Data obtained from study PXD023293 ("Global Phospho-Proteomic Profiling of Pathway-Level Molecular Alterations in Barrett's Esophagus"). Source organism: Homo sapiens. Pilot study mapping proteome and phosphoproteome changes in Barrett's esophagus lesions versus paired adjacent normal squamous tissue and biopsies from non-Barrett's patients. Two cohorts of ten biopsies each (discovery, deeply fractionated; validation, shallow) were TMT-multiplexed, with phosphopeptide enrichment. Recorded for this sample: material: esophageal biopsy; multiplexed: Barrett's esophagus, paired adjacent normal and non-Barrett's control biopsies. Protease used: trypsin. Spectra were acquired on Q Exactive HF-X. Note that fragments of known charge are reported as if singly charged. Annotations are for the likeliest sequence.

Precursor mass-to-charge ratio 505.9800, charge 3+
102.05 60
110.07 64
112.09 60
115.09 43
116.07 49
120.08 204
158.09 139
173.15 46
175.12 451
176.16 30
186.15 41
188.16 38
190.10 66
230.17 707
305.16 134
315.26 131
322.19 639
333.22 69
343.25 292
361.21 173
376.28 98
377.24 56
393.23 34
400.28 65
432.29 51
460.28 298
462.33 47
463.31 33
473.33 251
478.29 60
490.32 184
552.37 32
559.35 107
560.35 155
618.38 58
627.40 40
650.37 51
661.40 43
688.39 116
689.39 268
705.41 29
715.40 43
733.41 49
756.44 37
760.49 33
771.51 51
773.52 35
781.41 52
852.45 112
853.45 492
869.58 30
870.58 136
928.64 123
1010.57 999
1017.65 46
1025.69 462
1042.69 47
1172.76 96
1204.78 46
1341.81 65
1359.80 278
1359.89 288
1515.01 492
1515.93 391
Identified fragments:
230.17	intact tag
175.12	y1
1515.93	parent
158.09	y1-NH3
400.28	b2
1341.81	b8
112.09	imm. R-NH3
102.05	imm. E
627.40	b4
756.44	b5
760.49	y4
Matches:
#1 [TMT6plex]-GILNEIK[TMT6plex]DR (0.85)
Theoretical neutral mass: 1514.9186 Da | Bond coverage: 4 of 8 | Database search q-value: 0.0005 | Organism: Homo sapiens